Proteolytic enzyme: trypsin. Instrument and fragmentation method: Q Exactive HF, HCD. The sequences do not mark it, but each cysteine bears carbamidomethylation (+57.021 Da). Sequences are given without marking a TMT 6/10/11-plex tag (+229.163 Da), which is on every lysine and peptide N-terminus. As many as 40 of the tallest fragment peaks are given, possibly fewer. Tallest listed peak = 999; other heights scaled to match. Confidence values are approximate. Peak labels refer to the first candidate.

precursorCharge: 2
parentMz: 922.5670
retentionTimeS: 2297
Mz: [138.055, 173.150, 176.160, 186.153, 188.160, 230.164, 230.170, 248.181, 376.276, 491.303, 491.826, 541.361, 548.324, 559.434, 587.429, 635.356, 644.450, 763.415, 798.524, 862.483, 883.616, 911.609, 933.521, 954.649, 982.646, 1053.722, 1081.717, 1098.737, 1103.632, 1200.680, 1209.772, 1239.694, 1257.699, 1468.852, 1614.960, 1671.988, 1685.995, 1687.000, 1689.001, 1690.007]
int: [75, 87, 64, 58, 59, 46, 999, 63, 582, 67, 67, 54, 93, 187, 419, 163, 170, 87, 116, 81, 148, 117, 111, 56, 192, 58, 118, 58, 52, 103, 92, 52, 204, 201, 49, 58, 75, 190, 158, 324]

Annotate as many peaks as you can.
230.170 → cleaved tag
376.276 → y1
587.429 → b1
1257.699 → y11
1468.852 → b11
982.646 → b6
559.434 → a1
644.450 → b2
635.356 → y4
883.616 → a5
1081.717 → b7
911.609 → b5
798.524 → b4
933.521 → y7
1200.680 → y10
548.324 → y3
1209.772 → b8
763.415 → y5
862.483 → y6
491.826 → b6^2
491.303 → y2
1053.722 → a7
954.649 → a6
541.361 → b7^2
1103.632 → y9
1239.694 → y11-18

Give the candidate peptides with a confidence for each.
KGPGLAVQSGDK
Confidence in the match: very strong
Other candidates: none found

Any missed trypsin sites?
It contains 1, located after K1.

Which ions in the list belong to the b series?
b1, b2, b4, b5, b6, b7, b8 and b11.